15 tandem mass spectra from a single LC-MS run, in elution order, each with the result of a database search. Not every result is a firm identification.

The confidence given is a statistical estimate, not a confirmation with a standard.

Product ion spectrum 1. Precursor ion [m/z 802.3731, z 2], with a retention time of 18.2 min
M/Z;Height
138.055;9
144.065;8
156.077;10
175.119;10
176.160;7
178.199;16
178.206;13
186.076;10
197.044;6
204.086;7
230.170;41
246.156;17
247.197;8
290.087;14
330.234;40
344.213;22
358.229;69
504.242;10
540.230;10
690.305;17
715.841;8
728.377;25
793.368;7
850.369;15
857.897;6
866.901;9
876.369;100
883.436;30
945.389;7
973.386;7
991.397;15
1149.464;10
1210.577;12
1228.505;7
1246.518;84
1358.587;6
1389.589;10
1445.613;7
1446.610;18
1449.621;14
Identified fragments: 175.119: y1; 246.156: y2; 504.242: y4; 690.305: y6; 876.369: y8; 991.397: y9; 1149.464: y11; 1246.518: y12; 358.229: b1; 728.377: b5; 1358.587: b11; 973.386: y9-H2O; 1228.505: y12-H2O; 330.234: a1; 793.368: parent-H2O++; 230.170: whole tag
Leading candidate: [+229.1629]-QPGTN[+0.9840]GEGEEEAR
Probability correct: 0.99

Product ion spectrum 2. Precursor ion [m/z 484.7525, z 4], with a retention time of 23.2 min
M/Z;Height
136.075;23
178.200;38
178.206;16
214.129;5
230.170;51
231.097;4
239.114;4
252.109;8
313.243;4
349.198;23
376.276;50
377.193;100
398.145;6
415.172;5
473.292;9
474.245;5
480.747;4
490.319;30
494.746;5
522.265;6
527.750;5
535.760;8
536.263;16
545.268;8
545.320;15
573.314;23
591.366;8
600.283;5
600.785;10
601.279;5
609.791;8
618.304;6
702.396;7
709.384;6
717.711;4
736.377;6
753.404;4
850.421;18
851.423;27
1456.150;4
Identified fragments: 376.276: y1; 490.319: y2; 591.366: y3; 214.129: b2; 377.193: b3; 474.245: b4; 573.314: b5; 736.377: b6; 850.421: b7; 473.292: y2-NH3; 702.396: y4-NH3; 535.760: b9-H2O++; 600.283: b10-H2O++; 349.198: a3; 545.320: a5; 231.097: int TE; 239.114: int HT; 252.109: int NH; 415.172: int YNH; 136.075: imm(Y); 230.170: whole tag
Leading candidate: RGYPVYNHTEQTNK[+229.1629]
Probability correct: 0.99

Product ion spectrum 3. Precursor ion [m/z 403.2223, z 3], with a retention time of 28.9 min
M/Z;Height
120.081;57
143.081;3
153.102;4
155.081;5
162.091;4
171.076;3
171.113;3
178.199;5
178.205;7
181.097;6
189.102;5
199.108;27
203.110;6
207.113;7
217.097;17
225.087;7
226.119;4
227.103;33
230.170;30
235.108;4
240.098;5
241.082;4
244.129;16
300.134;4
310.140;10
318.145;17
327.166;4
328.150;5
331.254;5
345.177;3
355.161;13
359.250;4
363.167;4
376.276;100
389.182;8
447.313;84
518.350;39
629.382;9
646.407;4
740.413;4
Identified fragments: 376.276: y1; 447.313: y2; 518.350: y3; 646.407: y4; 235.108: b2; 359.250: y1-NH3; 629.382: y4-NH3; 217.097: b2-H2O; 318.145: b3-H2O; 207.113: a2; 143.081: int AA; 171.113: int TP-CO; 181.097: int TP-H2O; 199.108: int TP; 227.103: int PE; 310.140: int TPE-H2O; 328.150: int TPE; 355.161: int PEQ; 120.081: imm(F); 230.170: whole tag
Leading candidate: FSTPEQAAK[+229.1629]
Probability correct: 0.99

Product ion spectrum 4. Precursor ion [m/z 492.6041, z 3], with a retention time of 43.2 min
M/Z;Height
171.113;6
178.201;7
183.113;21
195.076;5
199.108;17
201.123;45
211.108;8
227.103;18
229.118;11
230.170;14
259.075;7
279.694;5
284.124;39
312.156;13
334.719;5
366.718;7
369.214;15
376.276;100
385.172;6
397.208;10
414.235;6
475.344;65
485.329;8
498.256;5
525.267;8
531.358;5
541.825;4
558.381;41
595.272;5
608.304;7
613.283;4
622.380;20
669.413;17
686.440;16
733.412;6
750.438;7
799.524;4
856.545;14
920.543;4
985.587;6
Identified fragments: 376.276: y1; 475.344: y2; 622.380: y3; 750.438: y4; 920.543: y6; 229.118: b2; 613.283: b6; 558.381: y3-CH4SO; 686.440: y4-CH4SO; 733.412: y4-NH3; 799.524: y5-CH4SO; 856.545: y6-CH4SO; 985.587: y7-CH4SO; 211.108: b2-H2O; 312.156: b3-H2O; 595.272: b6-H2O; 201.123: a2; 171.113: int GL; 199.108: int TP; 227.103: int PE; 284.124: int PEG; 385.172: int TPEG; 397.208: int PEGL; 525.267: int PEGLQ; 230.170: whole tag
Leading candidate: EVTPEGLQM[+15.9949]VK[+229.1629]
Probability correct: 0.99

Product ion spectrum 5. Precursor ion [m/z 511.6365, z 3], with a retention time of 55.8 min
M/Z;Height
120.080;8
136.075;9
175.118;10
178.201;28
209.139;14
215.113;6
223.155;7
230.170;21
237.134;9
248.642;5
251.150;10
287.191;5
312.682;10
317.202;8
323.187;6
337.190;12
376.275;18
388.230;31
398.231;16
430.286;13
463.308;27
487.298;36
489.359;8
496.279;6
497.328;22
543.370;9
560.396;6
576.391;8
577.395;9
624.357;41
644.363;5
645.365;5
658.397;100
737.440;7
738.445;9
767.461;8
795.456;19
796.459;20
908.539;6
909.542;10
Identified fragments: 175.118: y1; 388.230: y4; 487.298: y5; 624.357: y6; 312.682: y6++; 737.440: y7; 317.202: b1; 430.286: b2; 543.370: b3; 658.397: b4; 795.456: b5; 398.231: b5++; 908.539: b6; 215.113: y2-NH3; 767.461: a5; 209.139: int HV-CO; 223.155: int HL-CO; 237.134: int HV; 251.150: int HL; 230.170: whole tag; 738.445: y7 13C; 796.459: b5 13C; 909.542: b6 13C
Leading candidate: [+229.1629]-SLLDHLHVGVGR isolated at M+1
Probability correct: 0.99

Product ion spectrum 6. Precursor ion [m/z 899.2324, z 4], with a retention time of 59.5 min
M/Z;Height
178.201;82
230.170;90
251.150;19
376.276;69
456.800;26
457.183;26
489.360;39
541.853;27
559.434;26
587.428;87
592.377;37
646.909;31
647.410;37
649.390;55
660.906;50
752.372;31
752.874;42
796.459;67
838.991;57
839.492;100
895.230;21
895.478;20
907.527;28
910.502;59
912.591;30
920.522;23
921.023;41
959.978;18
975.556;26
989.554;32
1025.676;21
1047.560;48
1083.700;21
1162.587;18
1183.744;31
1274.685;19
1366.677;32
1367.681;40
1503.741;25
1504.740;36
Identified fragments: 376.276: y1; 489.360: y2; 649.390: y3; 796.459: y4; 910.502: y5; 1047.560: y6; 1162.587: y7; 1366.677: y9; 1503.741: y10; 752.372: y10++; 587.428: b1; 912.591: b4; 456.800: b4++; 1025.676: b5; 541.853: b6++; 1183.744: b7; 592.377: b7++; 660.906: b8++; 838.991: b11++; 920.522: b12++; 559.434: a1; 251.150: int HL; 457.183: int HGFD; 230.170: whole tag; 752.874: y10++ 13C; 839.492: b11++ 13C; 921.023: b12++ 13C; 1367.681: y9 13C; 1504.740: y10 13C
Leading candidate: [+229.1629]-K[+229.1629]PVELGTHLQDYHIHGFDHNFC[+57.0215]LK[+229.1629] isolated at M+1
Probability correct: 0.90

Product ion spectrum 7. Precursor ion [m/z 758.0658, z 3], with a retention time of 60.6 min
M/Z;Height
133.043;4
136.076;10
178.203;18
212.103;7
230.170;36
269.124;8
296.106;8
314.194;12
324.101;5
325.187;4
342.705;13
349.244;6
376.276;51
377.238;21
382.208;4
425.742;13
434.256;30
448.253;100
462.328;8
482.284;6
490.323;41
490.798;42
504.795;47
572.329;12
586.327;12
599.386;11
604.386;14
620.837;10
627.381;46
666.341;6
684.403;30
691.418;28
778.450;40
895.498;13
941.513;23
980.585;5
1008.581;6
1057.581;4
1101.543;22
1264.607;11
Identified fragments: 376.276: y1; 604.386: y3; 691.418: y4; 778.450: y5; 941.513: y6; 1101.543: y7; 1264.607: y8; 377.238: b1; 490.323: b2; 627.381: b3; 314.194: b3++; 684.403: b4; 342.705: b4++; 895.498: b6; 448.253: b6++; 1008.581: b7; 504.795: b7++; 586.327: b8++; 666.341: b9++; 349.244: a1; 462.328: a2; 599.386: a3; 980.585: a7; 212.103: int PN; 269.124: int GPN; 296.106: int YC[+57.0215]-CO; 324.101: int YC[+57.0215]; 325.187: int PNL; 382.208: int GPNL; 133.043: imm(C(cam)); 136.076: imm(Y); 230.170: whole tag
Leading candidate: [+229.1629]-FIHGPNLYC[+57.0215]YSSIDK[+229.1629]
Probability correct: 0.99

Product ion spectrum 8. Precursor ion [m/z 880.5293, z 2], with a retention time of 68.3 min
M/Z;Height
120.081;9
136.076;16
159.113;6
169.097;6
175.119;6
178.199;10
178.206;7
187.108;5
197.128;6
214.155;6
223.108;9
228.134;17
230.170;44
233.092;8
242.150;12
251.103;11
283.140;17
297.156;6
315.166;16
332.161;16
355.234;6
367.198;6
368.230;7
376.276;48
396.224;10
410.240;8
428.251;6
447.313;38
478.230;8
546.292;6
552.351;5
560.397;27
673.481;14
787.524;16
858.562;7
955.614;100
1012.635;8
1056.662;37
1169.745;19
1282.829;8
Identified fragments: 376.276: y1; 447.313: y2; 560.397: y3; 673.481: y4; 787.524: y5; 858.562: y6; 955.614: y7; 1056.662: y8; 1169.745: y9; 1282.829: y10; 251.103: b2; 478.230: b4; 233.092: b2-H2O; 332.161: b3-H2O; 223.108: a2; 159.113: int SV-CO; 169.097: int PA; 187.108: int SV; 214.155: int QL-CO; 228.134: int VQ; 242.150: int QL; 283.140: int PAN; 297.156: int SVQ-H2O; 315.166: int SVQ; 355.234: int QLL; 396.224: int PANL; 428.251: int SVQL; 136.076: imm(Y); 230.170: whole tag
Leading candidate: YSVQLLTPANLLAK[+229.1629]
Probability correct: 0.99

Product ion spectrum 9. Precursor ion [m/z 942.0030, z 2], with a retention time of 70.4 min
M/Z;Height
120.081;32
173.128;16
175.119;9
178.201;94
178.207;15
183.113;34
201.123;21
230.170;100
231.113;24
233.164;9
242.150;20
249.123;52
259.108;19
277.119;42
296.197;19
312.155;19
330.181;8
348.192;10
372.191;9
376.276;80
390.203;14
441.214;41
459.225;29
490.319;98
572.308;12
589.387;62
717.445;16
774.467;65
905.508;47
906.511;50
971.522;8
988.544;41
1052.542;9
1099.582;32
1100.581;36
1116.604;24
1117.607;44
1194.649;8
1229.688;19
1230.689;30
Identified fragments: 376.276: y1; 490.319: y2; 589.387: y3; 717.445: y4; 774.467: y5; 905.508: y6; 1052.542: y7; 277.119: b2; 390.203: b3; 988.544: y7-CH4SO; 1116.604: y8-CH4SO; 1229.688: y9-CH4SO; 259.108: b2-H2O; 372.191: b3-H2O; 459.225: b4-H2O; 572.308: b5-H2O; 249.123: a2; 173.128: int LS-CO; 183.113: int LS-H2O; 201.123: int LS; 242.150: int LQ; 330.181: int FLS-H2O; 348.192: int FLS; 120.081: imm(F); 230.170: whole tag; 906.511: y6 13C
Leading candidate: EFLSLLQM[+15.9949]MGQVNK[+229.1629]
Probability correct: 0.99

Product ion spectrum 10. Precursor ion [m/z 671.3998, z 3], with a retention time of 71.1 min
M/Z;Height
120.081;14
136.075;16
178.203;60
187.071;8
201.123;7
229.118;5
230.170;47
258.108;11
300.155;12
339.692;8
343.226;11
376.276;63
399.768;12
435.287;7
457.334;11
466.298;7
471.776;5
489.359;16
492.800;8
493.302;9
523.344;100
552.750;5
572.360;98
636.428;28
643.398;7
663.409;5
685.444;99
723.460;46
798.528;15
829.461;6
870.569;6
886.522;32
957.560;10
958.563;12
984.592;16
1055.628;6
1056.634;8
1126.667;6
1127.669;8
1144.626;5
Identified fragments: 376.276: y1; 523.344: y2; 636.428: y3; 723.460: y4; 886.522: y5; 957.560: y6; 457.334: b2; 572.360: b3; 685.444: b4; 343.226: b4++; 798.528: b5; 399.768: b5++; 435.287: b6++; 984.592: b7; 492.800: b7++; 1055.628: b8; 1126.667: b9; 187.071: int AD; 201.123: int SI; 229.118: int DI; 258.108: int ADA; 300.155: int IAD; 120.081: imm(F); 136.075: imm(Y); 230.170: whole tag; 493.302: b7++ 13C; 958.563: y6 13C; 1056.634: b8 13C; 1127.669: b9 13C
Leading candidate: K[+229.1629]VDIIADAAYSIFK[+229.1629]
Probability correct: 0.90
Alternative assignments: [+229.1629]-KVDIIADAAYSIFK[+229.1629] (0.10)

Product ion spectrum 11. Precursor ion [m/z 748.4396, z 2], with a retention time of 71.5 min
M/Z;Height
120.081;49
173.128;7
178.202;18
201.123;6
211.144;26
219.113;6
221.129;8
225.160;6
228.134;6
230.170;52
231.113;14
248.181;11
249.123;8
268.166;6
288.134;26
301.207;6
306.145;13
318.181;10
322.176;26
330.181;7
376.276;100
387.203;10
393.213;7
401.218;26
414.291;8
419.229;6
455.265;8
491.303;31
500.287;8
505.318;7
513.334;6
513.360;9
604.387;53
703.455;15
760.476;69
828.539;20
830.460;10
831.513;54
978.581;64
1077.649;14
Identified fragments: 376.276: y1; 491.303: y2; 604.387: y3; 703.455: y4; 760.476: y5; 831.513: y6; 978.581: y7; 1077.649: y8; 318.181: b3; 419.229: b4; 401.218: b4-H2O; 500.287: b5-H2O; 173.128: int TV-CO; 201.123: int TV; 219.113: int FA; 221.129: int FT-CO; 228.134: int AGV; 231.113: int FT-H2O; 249.123: int FT; 288.134: int GFT-H2O; 306.145: int GFT; 120.081: imm(F); 230.170: whole tag
Leading candidate: LGFTVFAGVLDK[+229.1629]
Probability correct: 0.99

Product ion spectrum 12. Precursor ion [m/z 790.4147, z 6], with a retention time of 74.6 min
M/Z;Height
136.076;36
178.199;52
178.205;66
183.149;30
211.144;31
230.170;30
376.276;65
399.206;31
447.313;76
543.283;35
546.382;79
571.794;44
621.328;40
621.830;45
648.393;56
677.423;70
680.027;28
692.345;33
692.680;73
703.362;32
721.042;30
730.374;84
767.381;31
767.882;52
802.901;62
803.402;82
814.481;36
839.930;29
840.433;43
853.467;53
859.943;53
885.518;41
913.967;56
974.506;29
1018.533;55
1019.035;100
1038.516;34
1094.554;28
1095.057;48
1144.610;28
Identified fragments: 376.276: y1; 447.313: y2; 546.382: y3; 677.423: y4; 814.481: y5; 885.518: y6; 839.930: y13++; 1018.533: y16++; 802.901: y12-NH3++; 399.206: int GIPM; 136.076: imm(Y); 230.170: whole tag; 803.402: y12-NH3++ 13C; 840.433: y13++ 13C; 1019.035: y16++ 13C
Leading candidate: [+229.1629]-AFITHGGAN[+0.9840]GLYEAIHHGIPMIGIPLFGEQHDNIAHMVAK[+229.1629] isolated at M+1
Probability correct: 0.60

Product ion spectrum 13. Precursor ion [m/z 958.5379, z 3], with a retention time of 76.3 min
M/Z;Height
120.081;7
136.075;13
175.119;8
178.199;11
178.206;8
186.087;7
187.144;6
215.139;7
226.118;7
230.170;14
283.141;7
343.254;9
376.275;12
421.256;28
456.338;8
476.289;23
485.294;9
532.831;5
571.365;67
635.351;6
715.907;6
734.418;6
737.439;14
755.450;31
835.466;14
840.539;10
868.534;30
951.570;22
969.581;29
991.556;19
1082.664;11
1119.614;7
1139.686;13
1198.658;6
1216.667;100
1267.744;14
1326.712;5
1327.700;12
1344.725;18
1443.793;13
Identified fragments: 175.119: y1; 421.256: y3; 635.351: y5; 734.418: y6; 835.466: y7; 991.556: y9; 1119.614: y10; 1216.667: y11; 1344.725: y12; 1443.793: y13; 343.254: b1; 456.338: b2; 571.365: b3; 755.450: b5; 868.534: b6; 969.581: b7; 1082.664: b8; 1139.686: b9; 1267.744: b10; 1198.658: y11-H2O; 1326.712: y12-H2O; 1327.700: y12-NH3; 737.439: b5-H2O; 951.570: b7-H2O; 840.539: a6; 186.087: int GQ; 187.144: int IT-CO; 215.139: int IT; 226.118: int QP; 283.141: int PQG; 120.081: imm(F); 136.075: imm(Y); 230.170: whole tag
Leading candidate: [+229.1629]-LLDPSITLGQYVQPQGVTVVDFVR
Probability correct: 0.99

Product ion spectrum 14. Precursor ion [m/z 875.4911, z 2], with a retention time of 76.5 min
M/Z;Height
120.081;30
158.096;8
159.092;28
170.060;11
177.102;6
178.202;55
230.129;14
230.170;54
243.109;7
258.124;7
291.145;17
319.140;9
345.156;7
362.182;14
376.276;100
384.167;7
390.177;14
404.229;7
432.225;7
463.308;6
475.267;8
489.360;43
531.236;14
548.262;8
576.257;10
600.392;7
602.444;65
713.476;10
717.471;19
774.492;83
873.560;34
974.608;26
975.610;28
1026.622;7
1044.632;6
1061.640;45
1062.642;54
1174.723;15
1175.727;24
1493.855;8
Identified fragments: 376.276: y1; 489.360: y2; 602.444: y3; 717.471: y4; 774.492: y5; 873.560: y6; 974.608: y7; 1061.640: y8; 1174.723: y9; 258.124: b2; 576.257: b6; 230.129: a2; 548.262: a6; 243.109: int AGGG; 319.140: int GGGF; 120.081: imm(F); 159.092: imm(W); 230.170: whole tag; 975.610: y7 13C; 1062.642: y8 13C
Leading candidate: WAGGGFLSTVGDLLK[+229.1629]
Probability correct: 0.99

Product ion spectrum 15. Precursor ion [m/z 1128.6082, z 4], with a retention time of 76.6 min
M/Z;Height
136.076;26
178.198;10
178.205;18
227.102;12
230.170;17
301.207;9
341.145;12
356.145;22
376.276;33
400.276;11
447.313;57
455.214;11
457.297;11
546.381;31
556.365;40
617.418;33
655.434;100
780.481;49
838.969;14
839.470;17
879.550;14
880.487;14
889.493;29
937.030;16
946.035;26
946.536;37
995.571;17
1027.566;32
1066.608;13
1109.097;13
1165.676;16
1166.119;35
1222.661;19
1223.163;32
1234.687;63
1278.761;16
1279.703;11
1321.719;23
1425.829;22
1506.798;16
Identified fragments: 376.276: y1; 447.313: y2; 546.381: y3; 617.418: y4; 780.481: y5; 879.550: y6; 1234.687: y9; 1321.719: y10; 1506.798: y12; 301.207: b1; 400.276: b2; 457.297: b3; 556.365: b4; 655.434: b5; 995.571: b8; 1066.608: b9; 1165.676: b10; 1278.761: b11; 1425.829: b12; 838.969: b14++; 889.493: b15++; 946.035: b16++; 1027.566: b17++; 1109.097: b18++; 1166.119: b19++; 1222.661: b20++; 880.487: b15-H2O++; 937.030: b16-H2O++; 227.102: int PE; 341.145: int PQD; 356.145: int PEE; 455.214: int PEEV; 136.076: imm(Y); 230.170: whole tag; 839.470: b14++ 13C; 946.536: b16++ 13C; 1223.163: b20++ 13C
Leading candidate: [+229.1629]-AVGVVPQDAVLFHNTIYYNLLYGNINASPEEVYAVAK[+229.1629] isolated at M+1
Probability correct: 0.98

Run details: The material is from Mus musculus. The sample: run type: fraction series; material: liver; genotype: Hlcs floxed; time: 24 h fasted; tmt mix: eGFP-injected control and iCre-injected Hlcs liver knockout; fraction: 11. Cleavage enzyme: trypsin. Acquisition details: instrument Orbitrap Fusion Lumos, fragmentation HCD.